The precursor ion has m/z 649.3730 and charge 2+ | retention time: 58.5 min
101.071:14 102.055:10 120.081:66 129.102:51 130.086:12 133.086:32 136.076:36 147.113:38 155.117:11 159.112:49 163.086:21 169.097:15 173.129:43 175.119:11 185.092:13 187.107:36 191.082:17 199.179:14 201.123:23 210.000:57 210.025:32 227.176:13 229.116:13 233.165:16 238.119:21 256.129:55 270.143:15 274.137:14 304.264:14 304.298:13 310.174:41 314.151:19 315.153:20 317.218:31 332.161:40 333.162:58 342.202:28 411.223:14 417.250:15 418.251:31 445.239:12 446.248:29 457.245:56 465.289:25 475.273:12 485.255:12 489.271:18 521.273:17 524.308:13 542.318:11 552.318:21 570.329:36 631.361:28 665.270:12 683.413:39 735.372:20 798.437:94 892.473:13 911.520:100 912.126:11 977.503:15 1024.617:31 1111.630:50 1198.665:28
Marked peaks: 120.08 (F immonium), 129.10 (y1-H2O), 130.09 (y1-NH3), 136.08 (Y immonium), 147.11 (y1), 159.11 (a2), 169.10 (b2-H2O), 173.13 (internal-SL-CO), 187.11 (b2), 199.18 (internal-LL-CO), 201.12 (internal-SL), 227.18 (internal-LL), 229.12 (internal-LD), 256.13 (b3-H2O), 274.14 (b3), 310.17 (y2), 342.20 (internal-LLD), 457.25 (y3), 489.27 (internal-DLLF), 552.32 (y4-H2O), 570.33 (y4), 683.41 (y5), 798.44 (y6), 911.52 (y7), 1024.62 (y8), 1111.63 (y9), 1198.67 (y10)
Matches: {"VSSLLDLLFYK": "secure, 99%"}
Mods: none
Calculated mass: 1296.7329 Da
Mass error: -1.1 ppm
Explained intensity: 57%
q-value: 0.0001
Protein match: Symplekin C-terminal domain-containing protein (TGGT1_247330, S7W9Q9)
Residues: 1096-1106
Protein's organism: Toxoplasma gondii
Observed mass: 1296.731 Da
Stretches of unproven order: none

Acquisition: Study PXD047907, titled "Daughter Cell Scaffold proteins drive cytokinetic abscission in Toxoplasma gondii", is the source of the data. The sample originates from Toxoplasma gondii GT1. The study characterises Daughter Cell Scaffold proteins (DCS1, DCS2, PP2A-B2/DCS3) needed for cytokinetic abscission in Toxoplasma gondii tachyzoites. HA-tagged auxin-degradable strains and the parental Tir1 strain were used in anti-HA co-immunoprecipitations, with input and bound fractions analysed by mass spectrometry to find interacting partners. The sample: material: tachyzoites. The protein sample was treated with trypsin for digestion. What were the spectra measured on? Q Exactive.